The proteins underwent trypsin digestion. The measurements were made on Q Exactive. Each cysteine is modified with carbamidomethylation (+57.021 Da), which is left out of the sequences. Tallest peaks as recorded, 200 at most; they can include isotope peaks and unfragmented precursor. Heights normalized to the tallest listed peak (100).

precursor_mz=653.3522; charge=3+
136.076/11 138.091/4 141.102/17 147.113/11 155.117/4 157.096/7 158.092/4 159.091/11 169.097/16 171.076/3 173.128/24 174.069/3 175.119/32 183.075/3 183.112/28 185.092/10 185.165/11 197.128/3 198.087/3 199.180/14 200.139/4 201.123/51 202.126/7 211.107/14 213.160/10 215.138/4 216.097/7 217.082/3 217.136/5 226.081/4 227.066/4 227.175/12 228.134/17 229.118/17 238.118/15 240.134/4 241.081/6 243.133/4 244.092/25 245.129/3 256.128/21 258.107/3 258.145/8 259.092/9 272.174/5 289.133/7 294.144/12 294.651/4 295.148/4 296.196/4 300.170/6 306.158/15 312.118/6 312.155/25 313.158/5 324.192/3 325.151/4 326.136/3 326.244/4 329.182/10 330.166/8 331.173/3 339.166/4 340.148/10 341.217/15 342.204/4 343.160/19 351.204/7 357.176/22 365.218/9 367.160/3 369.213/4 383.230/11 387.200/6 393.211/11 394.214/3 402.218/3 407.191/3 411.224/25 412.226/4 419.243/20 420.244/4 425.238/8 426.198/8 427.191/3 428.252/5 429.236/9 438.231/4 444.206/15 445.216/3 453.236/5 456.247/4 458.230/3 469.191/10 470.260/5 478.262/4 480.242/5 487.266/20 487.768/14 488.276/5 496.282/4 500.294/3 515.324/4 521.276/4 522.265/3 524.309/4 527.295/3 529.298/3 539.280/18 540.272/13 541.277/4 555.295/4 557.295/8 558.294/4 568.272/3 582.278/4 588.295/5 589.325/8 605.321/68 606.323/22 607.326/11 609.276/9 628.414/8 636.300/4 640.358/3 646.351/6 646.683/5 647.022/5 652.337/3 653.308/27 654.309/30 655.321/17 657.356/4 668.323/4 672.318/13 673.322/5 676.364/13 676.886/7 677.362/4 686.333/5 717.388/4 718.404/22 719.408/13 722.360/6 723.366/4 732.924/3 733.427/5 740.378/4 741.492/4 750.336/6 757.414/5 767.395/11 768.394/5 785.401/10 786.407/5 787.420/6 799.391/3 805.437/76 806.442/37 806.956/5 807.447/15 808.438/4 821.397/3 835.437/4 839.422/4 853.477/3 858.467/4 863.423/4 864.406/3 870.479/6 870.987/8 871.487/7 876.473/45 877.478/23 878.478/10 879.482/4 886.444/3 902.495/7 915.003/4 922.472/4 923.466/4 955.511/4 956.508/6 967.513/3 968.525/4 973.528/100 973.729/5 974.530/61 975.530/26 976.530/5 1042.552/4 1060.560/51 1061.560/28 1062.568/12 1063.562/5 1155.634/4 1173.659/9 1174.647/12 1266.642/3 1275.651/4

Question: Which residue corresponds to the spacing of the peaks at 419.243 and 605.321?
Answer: That is a gap of 186.078, so it matches tryptophan (W) (residue mass 186.079).

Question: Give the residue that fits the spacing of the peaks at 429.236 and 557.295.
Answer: The difference is 128.059, which corresponds to glutamine (Q), residue mass 128.059.

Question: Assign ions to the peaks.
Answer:
141.102 → int PA-CO
157.096 → int SP-CO
158.092 → y1-NH3
159.091 → imm(W)
169.097 → int PA
175.119 → y1
185.092 → int SP
199.180 → int LL-CO
200.139 → int VQ-CO
201.123 → a2
202.126 → a2 isotope
211.107 → b2-H2O
216.097 → int QD-CO
217.136 → int LM-CO
227.175 → int LL
228.134 → int VQ
229.118 → b2
238.118 → int SPA-H2O
244.092 → int QD
245.129 → int LM
256.128 → int SPA
272.174 → int IW-CO
289.133 → y2-NH3
294.651 → y4-NH3^2
300.170 → int IW
306.158 → y2
312.155 → b3-H2O
313.158 → b3-H2O isotope
329.182 → int TVQ
330.166 → b3
331.173 → b3 isotope
342.204 → int DLL
343.160 → int VQD
357.176 → int QDL
369.213 → int LSPA
387.200 → int SIW
402.218 → y3-NH3
411.224 → b4-H2O
412.226 → b4-H2O isotope
419.243 → y3
420.244 → y3 isotope
428.252 → int VTVQ
429.236 → b4
444.206 → int TVQD
456.247 → int VQDL
470.260 → int QDLL
478.262 → y8-H2O^2
487.266 → y8^2
487.768 → y8^2 isotope
522.265 → y9-NH3^2
529.298 → a5
539.280 → b5-H2O
540.272 → b5-NH3
541.277 → b5-NH3 isotope
555.295 → int PASIW
557.295 → b5
558.294 → b5 isotope
588.295 → y4-NH3
605.321 → y4
606.323 → y4 isotope
607.326 → y4 2nd isotope
672.318 → b6
673.322 → b6 isotope
718.404 → y5
719.408 → y5 isotope
767.395 → b7-H2O
768.394 → b7-H2O isotope
785.401 → b7
786.407 → b7 isotope
787.420 → y6-H2O
805.437 → y6
806.442 → y6 isotope
807.447 → y6 2nd isotope
858.467 → y7-H2O
876.473 → y7
877.478 → y7 isotope
878.478 → y7 2nd isotope
879.482 → y7 3rd isotope
915.003 → y16^2
955.511 → y8-H2O
956.508 → y8-NH3
967.513 → b9-H2O
973.528 → y8
974.530 → y8 isotope
975.530 → y8 2nd isotope
976.530 → y8 3rd isotope
1042.552 → y9-H2O
1060.560 → y9
1061.560 → y9 isotope
1062.568 → y9 2nd isotope
1155.634 → y10-H2O

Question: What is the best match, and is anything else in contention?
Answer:
- EVTVQDLLSPASIWLMR	0.99

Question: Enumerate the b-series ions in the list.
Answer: b2, b3, b4, b5, b6 and b7.

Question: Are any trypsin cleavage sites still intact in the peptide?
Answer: It has none.

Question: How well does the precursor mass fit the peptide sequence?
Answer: Error +0.2 ppm vs. calculated m/z 653.3520.

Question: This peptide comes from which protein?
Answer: UDP-glucuronosyltransferase 1A1 (Ugt1a1, Q63886), residues 243 to 259 (shared; other genes: 1).